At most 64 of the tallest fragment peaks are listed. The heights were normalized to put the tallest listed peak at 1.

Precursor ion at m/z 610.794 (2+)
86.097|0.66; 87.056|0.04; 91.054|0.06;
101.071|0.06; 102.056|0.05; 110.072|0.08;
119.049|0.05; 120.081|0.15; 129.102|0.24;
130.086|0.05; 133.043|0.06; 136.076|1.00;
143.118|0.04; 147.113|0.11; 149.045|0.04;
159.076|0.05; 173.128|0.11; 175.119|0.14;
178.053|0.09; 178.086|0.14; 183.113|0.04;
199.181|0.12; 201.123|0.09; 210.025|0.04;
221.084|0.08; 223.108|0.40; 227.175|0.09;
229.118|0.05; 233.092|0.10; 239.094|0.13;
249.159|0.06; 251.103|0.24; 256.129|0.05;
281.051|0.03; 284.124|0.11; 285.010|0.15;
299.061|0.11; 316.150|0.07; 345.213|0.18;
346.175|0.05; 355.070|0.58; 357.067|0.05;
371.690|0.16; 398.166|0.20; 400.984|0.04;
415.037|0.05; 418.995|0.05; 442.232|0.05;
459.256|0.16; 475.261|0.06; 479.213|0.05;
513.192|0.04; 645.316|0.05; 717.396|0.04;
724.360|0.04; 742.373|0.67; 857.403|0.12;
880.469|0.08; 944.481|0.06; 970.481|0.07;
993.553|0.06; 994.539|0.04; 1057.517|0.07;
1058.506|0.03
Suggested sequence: YSLDPE(cam)NPTK
Confidence: 0.90
Modified residues: carbamidomethylation on E6
Chemical formula: C53H81N13O20
Calculated monoisotopic mass: 1219.5721 Da
Matched intensity: 64%
Backbone bonds with an ion: 8 of 9
Species: Homo sapiens
Residues the ladder does not order: P8-T9
Annotated peaks:
86.097|0.66 imm. L/I; 87.056|0.04 imm. N; 91.054|0.06 none;
101.071|0.06 none; 102.056|0.05 none; 110.072|0.08 none;
119.049|0.05 none; 120.081|0.15 none; 129.102|0.24 y1-H2O+;
130.086|0.05 y1-NH3+; 133.043|0.06 none; 136.076|1.00 imm. Y;
143.118|0.04 none; 147.113|0.11 y1+; 149.045|0.04 none;
159.076|0.05 none; 173.128|0.11 int. SL-CO; 175.119|0.14 none;
178.053|0.09 none; 178.086|0.14 none; 183.113|0.04 int. SL-H2O;
199.181|0.12 none; 201.123|0.09 int. SL; 210.025|0.04 none;
221.084|0.08 none; 223.108|0.40 a2+; 227.175|0.09 none;
229.118|0.05 int. LD; 233.092|0.10 b2-H2O+; 239.094|0.13 none;
249.159|0.06 none; 251.103|0.24 b2+; 256.129|0.05 int. PE(cam)-CO;
281.051|0.03 none; 284.124|0.11 int. PE(cam); 285.010|0.15 none;
299.061|0.11 none; 316.150|0.07 int. SLD; 345.213|0.18 y3+;
346.175|0.05 b3-H2O+; 355.070|0.58 none; 357.067|0.05 none;
371.690|0.16 y6++; 398.166|0.20 int. PE(cam)N; 400.984|0.04 none;
415.037|0.05 none; 418.995|0.05 none; 442.232|0.05 y4-NH3+;
459.256|0.16 y4+; 475.261|0.06 none; 479.213|0.05 b4+;
513.192|0.04 int. DPE(cam)N; 645.316|0.05 y5+; 717.396|0.04 none;
724.360|0.04 y6-H2O+; 742.373|0.67 y6+; 857.403|0.12 y7+;
880.469|0.08 none; 944.481|0.06 none; 970.481|0.07 y8+;
993.553|0.06 none; 994.539|0.04 none; 1057.517|0.07 y9+;
1058.506|0.03 none

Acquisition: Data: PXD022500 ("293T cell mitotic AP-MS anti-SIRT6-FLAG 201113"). The sample analysed here came from Homo sapiens. Experimental condition: strain: HEK293T; material: cells; treatment: paclitaxel (mitotic arrest); time: mitosis; medium: DMEM with 10% fetal bovine serum; extract: anti-FLAG immunoprecipitation, in-gel digest. For digestion, trypsin was used. Instrument = Q Exactive HF; fragmentation = HCD.